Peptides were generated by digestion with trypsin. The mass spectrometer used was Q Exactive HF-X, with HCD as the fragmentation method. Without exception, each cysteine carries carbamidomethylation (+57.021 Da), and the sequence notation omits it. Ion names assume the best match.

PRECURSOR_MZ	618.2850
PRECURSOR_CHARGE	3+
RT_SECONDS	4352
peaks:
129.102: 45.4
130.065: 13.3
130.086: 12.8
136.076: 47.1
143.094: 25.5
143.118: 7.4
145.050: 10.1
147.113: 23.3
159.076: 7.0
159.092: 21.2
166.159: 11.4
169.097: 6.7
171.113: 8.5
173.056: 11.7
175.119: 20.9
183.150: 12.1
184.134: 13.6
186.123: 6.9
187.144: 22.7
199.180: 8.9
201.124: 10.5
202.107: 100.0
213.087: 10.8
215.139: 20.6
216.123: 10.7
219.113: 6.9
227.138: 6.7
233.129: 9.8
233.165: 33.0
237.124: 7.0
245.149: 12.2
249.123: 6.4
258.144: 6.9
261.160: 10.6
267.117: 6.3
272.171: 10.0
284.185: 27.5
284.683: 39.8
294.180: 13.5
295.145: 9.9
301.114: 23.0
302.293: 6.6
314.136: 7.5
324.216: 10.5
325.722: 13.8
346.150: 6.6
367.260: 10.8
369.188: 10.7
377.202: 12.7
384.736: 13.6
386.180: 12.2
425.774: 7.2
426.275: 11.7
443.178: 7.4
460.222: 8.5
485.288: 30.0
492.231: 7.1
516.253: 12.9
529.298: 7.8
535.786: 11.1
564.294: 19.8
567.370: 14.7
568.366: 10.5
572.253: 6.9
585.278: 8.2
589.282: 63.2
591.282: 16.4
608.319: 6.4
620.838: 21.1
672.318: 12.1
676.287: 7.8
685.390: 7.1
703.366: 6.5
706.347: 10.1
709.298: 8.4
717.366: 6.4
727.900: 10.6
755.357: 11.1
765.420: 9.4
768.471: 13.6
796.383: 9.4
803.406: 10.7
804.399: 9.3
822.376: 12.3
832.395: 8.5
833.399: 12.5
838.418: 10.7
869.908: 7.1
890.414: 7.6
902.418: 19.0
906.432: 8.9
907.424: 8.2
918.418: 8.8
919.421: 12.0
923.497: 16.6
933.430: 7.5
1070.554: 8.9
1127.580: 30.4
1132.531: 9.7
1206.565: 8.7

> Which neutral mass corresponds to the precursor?
Mass (neutral) 1851.833 Da, computed as (m/z − 1.00728) × 3.

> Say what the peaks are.
  147.113 y1+ +K
  294.180 y2+ +F
  608.319 y4+ +QW
  755.357 y5+ +M[Oxidation]
  902.418 y6+ +F
  186.123 b2+ +GK
  709.298 b6+
  822.376 b7+ +L
  129.102 y1-H2O+
  130.086 y1-NH3+
  591.282 y4-NH3+
  838.418 y6-CH4SO+
  169.097 b2-NH3+
  346.150 b6-H2O++
  136.076 Y immonium
  159.092 W immonium

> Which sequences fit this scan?
GKYMDNLEFM[Oxidation]QWFK (confidence 99%)
Looks chimeric with: GDQVTLIGFGTFSVKER, charge 3, m/z 618.66; its peaks: b2+ 173.056, y1+ 175.119, b3+ 301.114, y6+ 765.420, y8+ 923.497, y10+ 1127.580